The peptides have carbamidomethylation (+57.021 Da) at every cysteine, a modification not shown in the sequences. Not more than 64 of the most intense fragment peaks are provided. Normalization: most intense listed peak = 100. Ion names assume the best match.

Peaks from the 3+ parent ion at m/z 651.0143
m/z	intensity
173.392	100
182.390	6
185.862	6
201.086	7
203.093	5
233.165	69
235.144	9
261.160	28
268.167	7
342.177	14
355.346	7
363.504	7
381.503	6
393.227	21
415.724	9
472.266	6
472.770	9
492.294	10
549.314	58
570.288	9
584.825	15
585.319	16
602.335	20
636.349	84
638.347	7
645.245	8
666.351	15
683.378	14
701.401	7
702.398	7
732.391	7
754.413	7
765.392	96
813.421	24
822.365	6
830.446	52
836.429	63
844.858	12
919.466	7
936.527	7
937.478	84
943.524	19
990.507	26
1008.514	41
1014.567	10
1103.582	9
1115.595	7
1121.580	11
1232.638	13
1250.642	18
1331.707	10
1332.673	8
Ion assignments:
y3 +FAR: 393.23
y4 +V: 492.29
y5 +G: 549.31
y6 +S: 636.35
y7 +E: 765.39
y8 +A: 836.43
y9 +T: 937.48
y10 +A: 1008.51
y12 +EI: 1250.64
b2 +FI: 261.16
b6: 602.34
b7 +V: 701.40
b8 +E: 830.45
b9 +I: 943.52
b10 +A: 1014.57
y9-H2O: 919.47
y10-H2O: 990.51
y11-H2O: 1103.58
y12-H2O: 1232.64
y13-H2O: 1331.71
y13-NH3: 1332.67
y13-H2O^2: 666.35
b8-NH3: 813.42
a2: 233.17
int(AE): 201.09
int(AGNV): 342.18
Candidate: FIAGNVVEIATAESGVFAR
Confidence: very strong, 99%
Close rivals: none in contention
PTMs: none; Elemental formula: C88H139N23O27; Theoretical neutral mass: 1950.0211 Da; Precursor mass error: -0.0 ppm; Taxon: Ferrimicrobium acidiphilum

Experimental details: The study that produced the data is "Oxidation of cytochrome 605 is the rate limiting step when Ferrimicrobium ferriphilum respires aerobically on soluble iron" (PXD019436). The sample was taken from Ferrimicrobium acidiphilum DSM 19497. The study asks which respiratory proteins let the acidophilic actinobacterium Ferrimicrobium acidiphilum oxidise extracellular ferrous iron, combining in situ absorbance kinetics on intact cells with genomic and proteomic analysis. For the proteome, a single cell pellet was digested and fractionated offline into 12 fractions, each analysed by LC-MS/MS. Recorded for this sample: run type: fraction series; strain: DSM 19497; material: cells; fraction: basic reverse phase fraction 02. The peptides result from digestion with trypsin. Note that the data were acquired on Orbitrap Fusion with HCD fragmentation.